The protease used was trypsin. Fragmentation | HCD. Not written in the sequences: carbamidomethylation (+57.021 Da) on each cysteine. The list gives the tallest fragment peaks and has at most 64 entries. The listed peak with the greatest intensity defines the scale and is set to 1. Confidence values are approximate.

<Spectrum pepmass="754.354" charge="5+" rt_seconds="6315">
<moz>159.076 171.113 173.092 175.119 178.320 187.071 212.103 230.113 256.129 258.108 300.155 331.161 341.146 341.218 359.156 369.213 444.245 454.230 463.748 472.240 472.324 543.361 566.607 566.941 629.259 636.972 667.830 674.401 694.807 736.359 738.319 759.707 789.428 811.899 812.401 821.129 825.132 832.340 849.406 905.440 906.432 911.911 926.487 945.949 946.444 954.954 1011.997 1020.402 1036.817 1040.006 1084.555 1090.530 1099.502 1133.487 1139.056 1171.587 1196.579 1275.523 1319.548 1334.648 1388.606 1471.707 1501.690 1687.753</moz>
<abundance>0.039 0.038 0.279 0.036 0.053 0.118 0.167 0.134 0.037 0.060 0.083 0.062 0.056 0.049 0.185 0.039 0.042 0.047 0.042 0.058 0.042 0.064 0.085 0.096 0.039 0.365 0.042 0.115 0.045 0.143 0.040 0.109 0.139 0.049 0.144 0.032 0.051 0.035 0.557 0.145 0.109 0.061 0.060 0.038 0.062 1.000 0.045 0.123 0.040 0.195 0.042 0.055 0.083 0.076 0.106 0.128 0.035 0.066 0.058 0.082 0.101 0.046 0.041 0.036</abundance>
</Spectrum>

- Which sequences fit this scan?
  TAGELGMTNSHFMNPTGLPNPEHYSSAHDMAILAR [99%]

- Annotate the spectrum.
  y17^2 (954.954), y15^2 (849.406), y17^3 (636.972), b2 (173.092), y19^2 (1040.006), b4 (359.156), b3-18 (212.103), y13^2 (736.359), y7 (789.428), b3 (230.113), y11 (1171.587), GE internal (187.071), y6 (674.401), y21^3 (759.707), y16^2 (906.432), y21^2 (1139.056), y15^3+i (566.941), y15^3 (566.607), GEL internal (300.155), y12 (1334.648), y5 (543.361), y17-17^2 (946.444), a4 (331.161), y8 (926.487), AGE internal (258.108), b5 (472.240), b4-18 (341.146), y20^2 (1090.530), b5-18 (454.230), y13 (1471.707), y8^2 (463.748), y4 (472.324), y10 (1084.555), a5 (444.245), y12^2 (667.830), PNPEHY internal (738.319), y28^3 (1036.817), PTGL internal (369.213), TG internal (159.076), LG internal (171.113), y17-18^2 (945.949), PTG internal (256.129), y1 (175.119)

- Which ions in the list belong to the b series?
  b2, b3, b4 and b5.

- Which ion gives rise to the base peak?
  The annotation at m/z 954.954 is y17^2, which stands for the last 17 residues (PNPEHYSSAHDMAILAR), charge 2+.

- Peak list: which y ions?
  y1, y4, y5, y6, y7, y8, y10, y11, y12, y13, y15, y16, y17, y19, y20, y21 and y28.